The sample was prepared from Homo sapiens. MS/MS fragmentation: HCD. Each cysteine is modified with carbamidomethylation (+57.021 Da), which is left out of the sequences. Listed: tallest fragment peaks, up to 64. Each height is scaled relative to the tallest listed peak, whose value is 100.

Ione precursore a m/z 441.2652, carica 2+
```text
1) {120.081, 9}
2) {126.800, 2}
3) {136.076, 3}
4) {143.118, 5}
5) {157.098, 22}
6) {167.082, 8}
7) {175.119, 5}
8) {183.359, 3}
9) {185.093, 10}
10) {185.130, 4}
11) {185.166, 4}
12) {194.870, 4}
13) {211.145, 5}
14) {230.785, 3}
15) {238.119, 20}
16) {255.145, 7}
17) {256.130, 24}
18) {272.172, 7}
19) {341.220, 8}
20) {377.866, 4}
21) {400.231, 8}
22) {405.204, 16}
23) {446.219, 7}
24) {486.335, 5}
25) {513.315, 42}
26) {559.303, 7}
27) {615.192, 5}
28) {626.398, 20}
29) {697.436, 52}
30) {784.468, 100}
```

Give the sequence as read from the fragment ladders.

With a charge of 2+, the precursor at m/z 441.2652 amounts to 880.516 Da as a neutral molecule.

Beginning at water plus a proton (19.018), read the y ions from the C-terminus:
y1 175.119: +156.101 = R
y2 272.172: +97.053 = P
y3 400.231: +128.059 = Q
y4 513.315: +113.084 = L/I
y5 626.398: +113.083 = L/I
y6 697.436: +71.038 = A
y7 784.468: +87.032 = S
The whole peptide (MH+) lies 97.06 above the last y ion, matching P

b series, N-terminal end first, starting from the mass of a proton (1.007):
b2 185.093: +184.086 = a gap, perhaps P + S
b3 256.130: +71.037 = A

PSAILQPR is the matched peptide, and its calculated mass is 880.513 Da. The ladders do not distinguish L from I.

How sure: 99%
Ions assigned:
157.098  a2
167.082  b2-H2O
175.119  y1
185.093  b2
185.130  int. AI
238.119  b3-H2O
255.145  y2-NH3
256.130  b3
272.172  y2
400.231  y3
513.315  y4
626.398  y5
697.436  y6
784.468  y7